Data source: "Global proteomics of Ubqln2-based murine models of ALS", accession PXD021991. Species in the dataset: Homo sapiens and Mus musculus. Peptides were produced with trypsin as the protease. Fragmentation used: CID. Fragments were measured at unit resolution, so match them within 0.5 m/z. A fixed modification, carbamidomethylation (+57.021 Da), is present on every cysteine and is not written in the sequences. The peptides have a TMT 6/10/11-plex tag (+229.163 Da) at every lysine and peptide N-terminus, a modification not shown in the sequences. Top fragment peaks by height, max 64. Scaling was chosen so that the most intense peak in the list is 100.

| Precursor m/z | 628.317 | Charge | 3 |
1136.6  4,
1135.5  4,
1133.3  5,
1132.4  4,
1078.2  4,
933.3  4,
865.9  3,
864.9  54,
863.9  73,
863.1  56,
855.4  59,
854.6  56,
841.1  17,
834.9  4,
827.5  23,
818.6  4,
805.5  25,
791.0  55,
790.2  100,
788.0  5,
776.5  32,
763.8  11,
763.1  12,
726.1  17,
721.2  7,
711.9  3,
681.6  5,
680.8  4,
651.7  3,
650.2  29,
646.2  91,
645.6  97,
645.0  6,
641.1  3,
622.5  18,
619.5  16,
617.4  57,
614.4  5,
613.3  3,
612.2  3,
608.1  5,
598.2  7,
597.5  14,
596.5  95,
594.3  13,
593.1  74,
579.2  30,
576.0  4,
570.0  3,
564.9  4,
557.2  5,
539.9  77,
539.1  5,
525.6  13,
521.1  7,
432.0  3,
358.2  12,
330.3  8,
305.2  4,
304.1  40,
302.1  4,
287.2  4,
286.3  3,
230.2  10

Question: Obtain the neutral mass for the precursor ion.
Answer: By the relation M = (m/z − 1.00728) × 3, M is 1881.929 Da.

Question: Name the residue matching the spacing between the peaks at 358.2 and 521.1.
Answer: The residue mass of tyrosine (Y) is 163.1, which matches the gap of 162.9.

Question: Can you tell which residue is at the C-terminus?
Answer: Arginine, symbol R.

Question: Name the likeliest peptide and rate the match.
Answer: {"QYEAKPDCEER": "99%"}

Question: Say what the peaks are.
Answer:
- y_2-NH3, 287.2
- y_2, 304.1
- a_1, 330.3
- b_1, 358.2
- b_2, 521.1
- b_5++, 539.9
- b_6-H2O++, 579.2
- y_4, 593.1
- y_4 13C, 594.3
- y_8++, 617.4
- parent-H2O+++, 622.5
- b_7++, 645.6
- b_3, 650.2
- b_4, 721.2
- b_8++, 726.1
- y_10++, 763.1
- b_9++, 790.2
- b_10++, 854.6

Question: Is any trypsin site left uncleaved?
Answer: No, none.

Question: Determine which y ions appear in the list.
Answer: y2, y4, y8 and y10.

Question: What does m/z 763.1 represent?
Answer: For m/z 763.1, the assignment is y_10++: the last 10 residues (YEAKPDCEER), charge 2+.